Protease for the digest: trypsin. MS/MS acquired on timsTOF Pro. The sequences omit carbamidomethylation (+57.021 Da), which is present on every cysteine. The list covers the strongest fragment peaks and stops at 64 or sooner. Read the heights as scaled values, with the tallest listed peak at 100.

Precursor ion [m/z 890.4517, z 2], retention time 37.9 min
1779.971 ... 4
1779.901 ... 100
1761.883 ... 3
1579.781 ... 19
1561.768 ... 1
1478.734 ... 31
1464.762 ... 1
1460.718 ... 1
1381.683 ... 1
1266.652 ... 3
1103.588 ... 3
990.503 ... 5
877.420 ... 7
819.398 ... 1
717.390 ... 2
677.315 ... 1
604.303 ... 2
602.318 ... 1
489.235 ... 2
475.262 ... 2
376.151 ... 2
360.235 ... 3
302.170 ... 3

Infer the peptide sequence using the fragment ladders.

The precursor, m/z 890.4517 with charge state 2+, has neutral mass 1778.889 Da.

y series, read from the C-terminus, starting from water plus a proton (19.018):
y 360.235: +341.217 = an open gap
y 475.262: +115.027 = D
y 604.303: +129.041 = E
y 717.390: +113.087 = L/I
y 877.420: +160.030 = C(+57.02)
y 990.503: +113.083 = L/I
y 1103.588: +113.085 = L/I
y 1266.652: +163.064 = Y
y 1381.683: +115.031 = D
y 1478.734: +97.051 = P
y 1579.781: +101.047 = T
Gap from the last y ion to MH+: 200.12 = a mass that would fit L/I + S, or T + V

For the b series, read from the N-terminus and start from a proton (1.007):
b 302.170: +301.163 = an open gap
b 677.315: +375.145 = an open gap

The steps fix [200.12]TPDYLLCLED[341.217], where a mass stands for residues that they leave open. L stands for leucine or isoleucine, which have the same mass.

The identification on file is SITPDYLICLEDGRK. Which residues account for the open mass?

200.12: SI, 200.116 by calculation
341.217: GRK, 341.218 by calculation
Whole peptide: calculated 1778.887 Da, measured 1778.889.

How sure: 99%
Ion assignments:
parent	1779.901
y12	1478.734
y13	1579.781
y7	877.420
y8	990.503
y10	1266.652
y3	360.235
b3	302.170
y9	1103.588
int. PDY	376.151
int. PDYL	489.235
y5	604.303
y4	475.262
y6	717.390
y13-18	1561.768
y12-18	1460.718
b6	677.315
y11	1381.683
int. PDYLI	602.318